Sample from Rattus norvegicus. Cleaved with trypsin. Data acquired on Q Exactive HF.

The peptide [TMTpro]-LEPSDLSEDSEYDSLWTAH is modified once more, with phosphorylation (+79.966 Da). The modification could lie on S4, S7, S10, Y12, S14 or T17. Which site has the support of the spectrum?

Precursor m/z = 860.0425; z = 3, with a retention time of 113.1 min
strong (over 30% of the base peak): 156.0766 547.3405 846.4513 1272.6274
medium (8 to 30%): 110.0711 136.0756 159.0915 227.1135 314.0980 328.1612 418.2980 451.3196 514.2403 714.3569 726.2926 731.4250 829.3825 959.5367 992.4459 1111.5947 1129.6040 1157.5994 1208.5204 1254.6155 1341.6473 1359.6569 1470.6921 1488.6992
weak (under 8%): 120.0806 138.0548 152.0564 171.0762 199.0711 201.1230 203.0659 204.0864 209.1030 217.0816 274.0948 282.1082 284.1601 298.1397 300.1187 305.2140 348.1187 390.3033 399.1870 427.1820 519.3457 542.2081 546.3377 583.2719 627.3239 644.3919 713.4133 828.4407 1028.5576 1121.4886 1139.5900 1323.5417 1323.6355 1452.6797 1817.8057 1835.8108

Compatible with b4 at 731.4250, b5 at 846.4513 and b6 at 959.5367: S7. Not compatible: S4. Take y10 at 1208.5204 and y11 at 1323.5417: this evidence fits S7 and not S10. The modification must be on S7, not on Y12, to fit y8 at 992.4459, y9 at 1121.4886 and y10 at 1208.5204. It is on S7, making the peptide [TMTpro]-LEPSDLS[Phospho]EDSEYDSLWTAH.

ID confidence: secure
Ions assigned:
110.07 → immonium H
136.08 → immonium Y
156.08 → y1
159.09 → immonium W
199.07 → SE-H2O internal
201.12 → SL internal
203.07 → SD internal
209.10 → y2-H2O
217.08 → SE internal
227.11 → y2
282.11 → PSD-H2O internal
300.12 → PSD internal
305.21 → intact tag
328.16 → y3
390.30 → a1
418.30 → b1
514.24 → y4
519.35 → a2
547.34 → b2
627.32 → y5
644.39 → b3
713.41 → b4-H2O
714.36 → y6
731.43 → b4
828.44 → b5-H2O
829.38 → y7
846.45 → b5
959.54 → b6
992.45 → y8
1028.56 → b7-H3PO4
1121.49 → y9
1157.60 → b8-H3PO4
1208.52 → y10
1272.63 → b9-H3PO4
1323.54 → y11
1359.66 → b10-H3PO4
1488.70 → b11-H3PO4